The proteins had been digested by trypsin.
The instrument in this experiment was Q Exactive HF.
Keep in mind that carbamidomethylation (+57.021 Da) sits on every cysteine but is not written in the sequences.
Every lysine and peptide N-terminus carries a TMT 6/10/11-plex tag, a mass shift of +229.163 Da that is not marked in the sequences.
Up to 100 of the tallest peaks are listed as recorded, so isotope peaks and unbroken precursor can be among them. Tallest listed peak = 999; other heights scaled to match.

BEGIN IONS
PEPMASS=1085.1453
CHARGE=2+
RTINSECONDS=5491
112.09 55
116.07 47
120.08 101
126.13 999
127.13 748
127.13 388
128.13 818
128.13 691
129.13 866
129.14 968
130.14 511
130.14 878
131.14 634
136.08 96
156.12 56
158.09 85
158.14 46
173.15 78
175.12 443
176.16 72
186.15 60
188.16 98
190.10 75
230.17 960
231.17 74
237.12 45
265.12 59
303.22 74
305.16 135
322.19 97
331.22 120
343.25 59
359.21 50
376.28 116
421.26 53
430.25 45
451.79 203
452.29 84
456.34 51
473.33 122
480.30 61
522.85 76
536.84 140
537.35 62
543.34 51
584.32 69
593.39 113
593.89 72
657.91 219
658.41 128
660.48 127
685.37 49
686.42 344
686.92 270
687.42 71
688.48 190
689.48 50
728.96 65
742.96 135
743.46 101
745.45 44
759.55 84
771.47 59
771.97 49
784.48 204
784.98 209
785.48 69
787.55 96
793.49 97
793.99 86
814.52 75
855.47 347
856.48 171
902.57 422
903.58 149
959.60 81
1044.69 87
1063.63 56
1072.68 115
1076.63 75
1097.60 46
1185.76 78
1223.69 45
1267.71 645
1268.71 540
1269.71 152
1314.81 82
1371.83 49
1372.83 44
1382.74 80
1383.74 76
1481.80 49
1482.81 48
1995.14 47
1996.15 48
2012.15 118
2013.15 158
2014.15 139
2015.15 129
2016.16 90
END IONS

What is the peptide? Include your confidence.
1. TKVDGLLEGLTYVFR | confident, 99%

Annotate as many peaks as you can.
126.13 tag reporter, 129.14 tag reporter, 230.17 cleaved tag, 130.14 tag reporter, 129.13 tag reporter, 128.13 tag reporter, 127.13 tag reporter, 128.13 tag reporter, 1267.71 y11, 131.14 tag reporter, 1268.71 y11 M+1, 130.14 tag reporter, 175.12 y1, 902.57 b4, 127.13 tag reporter, 855.47 y7, 686.42 b9^2+, 686.92 b9^2+ M+1, 657.91 b8^2+, 784.98 b11-H2O^2+ M+1, 784.48 b11-H2O^2+, 688.48 b2, 856.48 y7 M+1, 1269.71 y11 M+2, 903.58 b4 M+1, 305.16 y2-NH3, 742.96 b10^2+, 658.41 b8^2+ M+1, 660.48 a2, 331.22 b1, 1072.68 b6, 593.39 b7^2+, 743.46 b10^2+ M+1, 120.08 imm F, 322.19 y2, 793.49 b11^2+, 787.55 b3, 136.08 imm Y, 1044.69 a6, 793.99 b11^2+ M+1, 158.09 y1-NH3, 759.55 a3, 1314.81 b8, 959.60 b5, 1382.74 y12, 1185.76 b7, 1383.74 y12 M+1, 1076.63 parent-NH3^2+, 303.22 a1, 231.17 cleaved tag M+1, 593.89 b7^2+ M+1, 687.42 b9^2+ M+2, 785.48 b11-H2O^2+ M+2, 584.32 y4, 265.12 internal-TY, 112.09 imm R-NH3, 421.26 y3, 689.48 b2 M+1, 685.37 y5, 1371.83 b9, 1481.80 y13, 1482.81 y13 M+1, 1097.60 y9, 237.12 internal-TY-CO, 1372.83 b9 M+1

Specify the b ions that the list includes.
b1, b2, b3, b4, b5, b6, b7, b8, b9, b10 and b11.

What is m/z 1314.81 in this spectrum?
The peak at m/z 1314.81 comes from b8, that is, the first 8 residues (TKVDGLLE), charge 1+.